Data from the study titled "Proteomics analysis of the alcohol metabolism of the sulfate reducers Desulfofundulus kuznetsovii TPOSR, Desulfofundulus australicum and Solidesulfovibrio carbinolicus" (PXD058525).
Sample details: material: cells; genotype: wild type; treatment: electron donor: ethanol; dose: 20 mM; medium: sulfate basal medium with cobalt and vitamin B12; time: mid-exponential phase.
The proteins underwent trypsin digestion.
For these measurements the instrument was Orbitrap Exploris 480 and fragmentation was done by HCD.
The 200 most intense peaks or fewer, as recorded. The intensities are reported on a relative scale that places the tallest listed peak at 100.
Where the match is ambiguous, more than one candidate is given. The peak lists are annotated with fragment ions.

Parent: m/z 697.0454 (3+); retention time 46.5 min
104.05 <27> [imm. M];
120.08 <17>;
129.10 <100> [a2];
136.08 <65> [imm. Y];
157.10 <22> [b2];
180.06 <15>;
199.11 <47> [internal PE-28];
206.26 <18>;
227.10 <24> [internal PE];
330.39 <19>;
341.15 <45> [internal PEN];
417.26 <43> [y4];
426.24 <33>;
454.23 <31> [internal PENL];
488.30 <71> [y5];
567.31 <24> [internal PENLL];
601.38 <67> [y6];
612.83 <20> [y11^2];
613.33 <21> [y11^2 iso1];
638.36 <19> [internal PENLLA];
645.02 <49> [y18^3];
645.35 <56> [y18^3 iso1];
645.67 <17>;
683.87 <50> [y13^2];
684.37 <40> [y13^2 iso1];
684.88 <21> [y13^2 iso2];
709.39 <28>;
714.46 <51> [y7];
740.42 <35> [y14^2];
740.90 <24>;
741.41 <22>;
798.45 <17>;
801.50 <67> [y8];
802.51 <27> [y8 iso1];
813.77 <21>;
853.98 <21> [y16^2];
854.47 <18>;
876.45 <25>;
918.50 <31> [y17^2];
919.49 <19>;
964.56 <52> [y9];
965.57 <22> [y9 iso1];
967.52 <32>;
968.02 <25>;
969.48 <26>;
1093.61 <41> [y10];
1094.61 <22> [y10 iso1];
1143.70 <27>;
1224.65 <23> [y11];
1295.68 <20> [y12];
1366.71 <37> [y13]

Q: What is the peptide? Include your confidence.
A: GVPENLLAAMEYSLLAGGKR (prob. 0.99)